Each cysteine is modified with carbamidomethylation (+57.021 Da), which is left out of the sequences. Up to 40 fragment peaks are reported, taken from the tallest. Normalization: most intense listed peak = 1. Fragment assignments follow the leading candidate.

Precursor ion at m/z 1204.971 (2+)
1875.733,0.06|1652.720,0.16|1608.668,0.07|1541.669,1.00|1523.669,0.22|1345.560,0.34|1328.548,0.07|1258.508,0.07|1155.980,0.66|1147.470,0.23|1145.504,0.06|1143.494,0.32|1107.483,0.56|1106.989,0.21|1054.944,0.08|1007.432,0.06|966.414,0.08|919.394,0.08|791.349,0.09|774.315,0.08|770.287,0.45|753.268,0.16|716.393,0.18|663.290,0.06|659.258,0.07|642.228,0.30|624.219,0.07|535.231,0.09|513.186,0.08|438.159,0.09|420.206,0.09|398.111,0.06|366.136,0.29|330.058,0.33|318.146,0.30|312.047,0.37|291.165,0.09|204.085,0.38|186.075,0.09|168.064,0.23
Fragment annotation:
* 291.165 = y3
* 420.206 = y4
* 535.231 = y5
* 663.290 = y6
* 791.349 = y7
* 919.394 = y8
* 1143.494 = y10
* 1258.508 = y11
* 1345.560 = y12
* 1541.669 = y14
* 774.315 = y7-NH3
* 1523.669 = y14-H2O
* 1652.720 = y15-NH3
* 513.186 = b5-H3PO4
* 642.228 = b6-H3PO4
* 770.287 = b7-H3PO4
* 966.414 = b9-H3PO4
* 1155.980 = parent-H3PO4++
Best match: GEES[+79.9663]QEQPVSDSHQQQDESGK (probable, 90%)
Intensity explained: 51%; Backbone bonds with an ion: 10 of 20; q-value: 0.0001; Order not fixed by the main ion series: G1-Q7, P8-V9, S12-H13, S19-K21

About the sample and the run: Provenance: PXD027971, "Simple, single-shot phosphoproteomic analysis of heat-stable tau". Species listed for the study: Macaca mulatta and Rattus norvegicus. Proteins were subjected to digestion with trypsin. Instrument of acquisition: Q Exactive.